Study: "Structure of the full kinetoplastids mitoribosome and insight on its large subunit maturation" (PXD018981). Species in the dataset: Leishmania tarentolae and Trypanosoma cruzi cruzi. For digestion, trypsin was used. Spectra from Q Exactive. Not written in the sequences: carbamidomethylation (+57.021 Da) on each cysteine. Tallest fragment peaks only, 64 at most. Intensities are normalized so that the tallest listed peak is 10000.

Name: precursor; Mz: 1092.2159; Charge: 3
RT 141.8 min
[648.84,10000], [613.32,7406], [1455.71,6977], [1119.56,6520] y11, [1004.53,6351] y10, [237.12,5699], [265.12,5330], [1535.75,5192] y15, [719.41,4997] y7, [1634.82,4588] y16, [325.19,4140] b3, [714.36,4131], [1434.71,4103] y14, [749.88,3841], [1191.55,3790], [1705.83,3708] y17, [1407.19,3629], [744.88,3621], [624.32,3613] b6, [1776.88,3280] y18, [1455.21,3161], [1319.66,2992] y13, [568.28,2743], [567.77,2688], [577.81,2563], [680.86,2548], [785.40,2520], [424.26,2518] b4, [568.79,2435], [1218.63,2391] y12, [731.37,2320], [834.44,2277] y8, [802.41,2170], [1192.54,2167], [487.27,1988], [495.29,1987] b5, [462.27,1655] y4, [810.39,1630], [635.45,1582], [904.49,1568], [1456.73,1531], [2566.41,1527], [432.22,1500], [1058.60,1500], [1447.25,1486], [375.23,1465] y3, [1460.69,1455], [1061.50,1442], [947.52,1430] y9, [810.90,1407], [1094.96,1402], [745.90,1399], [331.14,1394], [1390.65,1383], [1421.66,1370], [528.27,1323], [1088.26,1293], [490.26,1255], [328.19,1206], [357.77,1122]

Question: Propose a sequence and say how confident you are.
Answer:
* NPLVAEASTATVAAMAAAVTDTVDGLDGSLSSIR [0.99]

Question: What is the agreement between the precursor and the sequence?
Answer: Calculation gives m/z 1092.2206, hence an error of -4.3 ppm.